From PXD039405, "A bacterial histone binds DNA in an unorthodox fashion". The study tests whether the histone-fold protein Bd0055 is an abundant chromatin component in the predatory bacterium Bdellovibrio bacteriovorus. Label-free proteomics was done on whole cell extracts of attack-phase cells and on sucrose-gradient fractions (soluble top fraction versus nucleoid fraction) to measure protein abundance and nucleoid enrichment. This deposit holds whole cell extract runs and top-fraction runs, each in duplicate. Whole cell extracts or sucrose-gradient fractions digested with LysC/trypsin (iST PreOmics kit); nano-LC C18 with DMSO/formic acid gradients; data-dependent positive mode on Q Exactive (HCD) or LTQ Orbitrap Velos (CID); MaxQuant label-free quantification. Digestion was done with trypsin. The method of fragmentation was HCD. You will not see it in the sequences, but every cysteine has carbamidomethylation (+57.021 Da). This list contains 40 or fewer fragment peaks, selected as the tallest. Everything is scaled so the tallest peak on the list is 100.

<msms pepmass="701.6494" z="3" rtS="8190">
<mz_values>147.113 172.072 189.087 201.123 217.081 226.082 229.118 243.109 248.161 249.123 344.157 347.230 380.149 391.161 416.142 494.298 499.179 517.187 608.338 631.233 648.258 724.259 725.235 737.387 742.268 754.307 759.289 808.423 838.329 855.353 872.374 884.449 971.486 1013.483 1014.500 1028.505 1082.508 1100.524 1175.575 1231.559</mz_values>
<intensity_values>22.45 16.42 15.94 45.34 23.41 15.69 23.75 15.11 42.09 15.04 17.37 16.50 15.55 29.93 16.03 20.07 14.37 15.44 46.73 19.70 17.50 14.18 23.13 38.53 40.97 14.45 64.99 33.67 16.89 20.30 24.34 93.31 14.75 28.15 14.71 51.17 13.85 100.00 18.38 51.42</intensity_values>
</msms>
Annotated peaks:
| m/z | ion |
|---|---|
| 1100.524 | y9 |
| 884.449 | y7 |
| 759.289 | b7 |
| 1231.559 | y10 |
| 608.338 | y5 |
| 201.123 | internal-VT |
| 248.161 | y2 |
| 742.268 | b7-NH3 |
| 737.387 | y6 |
| 391.161 | internal-FEN |
| 1013.483 | y8 |
| 872.374 | b8 |
| 217.081 | internal-SE |
| 147.113 | y1 |
| 855.353 | b8-NH3 |
| 494.298 | y4 |
| 631.233 | b6 |
| 344.157 | internal-TNQ |
| 347.230 | y3 |
| 172.072 | b2 |
| 416.142 | b4 |
| 189.087 | internal-SE-CO |
| 517.187 | b5 |
| 243.109 | internal-NQ |
| 499.179 | b5-H2O |
| 1082.508 | y9-H2O |
Match: NGDETNQLMSEFENFVTK 99%
Modifications: none | Calculated monoisotopic mass: 2101.9262 Da | Bonds covered: 15 of 17 | Source protein: Uncharacterized protein (B9G79_05855, A0A1Z3N6P9) | Position in protein: 306-323 | Taxon: Bdellovibrio bacteriovorus